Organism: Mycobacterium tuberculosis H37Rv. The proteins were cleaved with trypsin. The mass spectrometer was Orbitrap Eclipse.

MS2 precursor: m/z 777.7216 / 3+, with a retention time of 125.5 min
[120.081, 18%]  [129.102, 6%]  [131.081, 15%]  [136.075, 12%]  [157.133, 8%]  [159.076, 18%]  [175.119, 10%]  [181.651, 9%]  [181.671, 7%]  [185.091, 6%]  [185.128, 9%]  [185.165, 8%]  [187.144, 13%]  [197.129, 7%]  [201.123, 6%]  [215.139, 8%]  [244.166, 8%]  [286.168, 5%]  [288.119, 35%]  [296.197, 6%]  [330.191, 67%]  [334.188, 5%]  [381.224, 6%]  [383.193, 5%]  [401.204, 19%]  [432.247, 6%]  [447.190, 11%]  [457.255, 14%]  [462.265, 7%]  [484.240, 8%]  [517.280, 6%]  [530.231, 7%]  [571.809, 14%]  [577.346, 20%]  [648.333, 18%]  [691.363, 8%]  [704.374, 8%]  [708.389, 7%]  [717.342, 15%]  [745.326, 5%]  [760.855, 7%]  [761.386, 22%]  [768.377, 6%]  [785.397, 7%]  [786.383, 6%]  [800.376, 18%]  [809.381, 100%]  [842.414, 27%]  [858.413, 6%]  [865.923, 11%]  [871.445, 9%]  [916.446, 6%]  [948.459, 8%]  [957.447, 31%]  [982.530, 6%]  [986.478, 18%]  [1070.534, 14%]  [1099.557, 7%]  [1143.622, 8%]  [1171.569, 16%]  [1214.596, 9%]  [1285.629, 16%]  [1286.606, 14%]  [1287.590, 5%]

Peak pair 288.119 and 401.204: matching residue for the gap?
It works out to 113.085, which fits leucine or isoleucine (L/I) (residue mass 113.084).

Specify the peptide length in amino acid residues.
Length: 22 residues.

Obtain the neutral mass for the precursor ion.
2330.143 Da, calculated as (m/z − 1.00728) × 3.

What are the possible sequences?
  SAELVTLPSFDTIDGHGETVSR, probability 0.99

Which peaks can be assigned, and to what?
809.38 [y15^2]; 288.12 [b3]; 957.45 [y9]; 842.41 [y8]; 401.20 [b4]; 120.08 [imm F]; 800.38 [y15-H2O^2]; 648.33 [y6]; 159.08 [b2]; 1171.57 [y11]; 131.08 [a2]; 717.34 [y13^2]; 1286.61 [y12]; 1070.53 [y10]; 187.14 [TL-CO internal]; 865.92 [y16^2]; 447.19 [PSFD internal]; 175.12 [y1]; 215.14 [TL internal]; 760.86 [y14^2]; 785.40 [y7]; 197.13 [TL-H2O internal]; 462.27 [y4]; 916.45 [y17^2]; 201.12 [VT internal]; 185.09 [PS internal]; 768.38 [y7-NH3]; 383.19 [b4-H2O]

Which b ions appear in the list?
b2, b3 and b4.

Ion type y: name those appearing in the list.
y1, y4, y6, y7, y8, y9, y10, y11, y12, y13, y14, y15, y16 and y17.

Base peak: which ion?
The signal at m/z 809.381 is annotated y15^2: the last 15 residues (PSFDTIDGHGETVSR), charge 2+.

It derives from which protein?
Nitrate reductase alpha subunit (narG, P9WJQ3), residues 435 to 456.